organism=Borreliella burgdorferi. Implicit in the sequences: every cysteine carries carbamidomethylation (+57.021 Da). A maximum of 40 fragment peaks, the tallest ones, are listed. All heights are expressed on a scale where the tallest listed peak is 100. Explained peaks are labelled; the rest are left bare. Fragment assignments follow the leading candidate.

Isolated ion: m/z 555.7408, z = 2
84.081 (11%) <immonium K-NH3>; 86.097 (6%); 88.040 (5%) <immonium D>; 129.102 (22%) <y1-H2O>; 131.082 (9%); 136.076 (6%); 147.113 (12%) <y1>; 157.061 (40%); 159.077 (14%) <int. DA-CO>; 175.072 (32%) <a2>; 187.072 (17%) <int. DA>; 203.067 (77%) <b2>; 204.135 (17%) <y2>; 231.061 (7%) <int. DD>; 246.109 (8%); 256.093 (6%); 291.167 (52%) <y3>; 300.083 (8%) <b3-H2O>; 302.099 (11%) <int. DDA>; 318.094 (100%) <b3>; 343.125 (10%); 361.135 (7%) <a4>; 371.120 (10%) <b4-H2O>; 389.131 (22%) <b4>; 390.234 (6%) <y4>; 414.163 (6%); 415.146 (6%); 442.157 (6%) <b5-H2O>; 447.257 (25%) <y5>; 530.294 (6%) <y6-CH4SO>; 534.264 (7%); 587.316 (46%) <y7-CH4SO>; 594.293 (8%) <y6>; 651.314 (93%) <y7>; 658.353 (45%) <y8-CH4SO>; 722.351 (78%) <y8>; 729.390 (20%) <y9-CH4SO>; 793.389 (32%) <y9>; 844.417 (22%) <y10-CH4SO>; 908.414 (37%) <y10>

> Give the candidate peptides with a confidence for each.
SDDAAGM[+15.9949]GVSGK
Chance of being right: 0.99

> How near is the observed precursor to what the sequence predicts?
Error in ppm: +1.0 (calculated m/z 555.7402).

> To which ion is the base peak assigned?
Peak m/z 318.094 -> b3: the first 3 residues (SDD), charge 1+.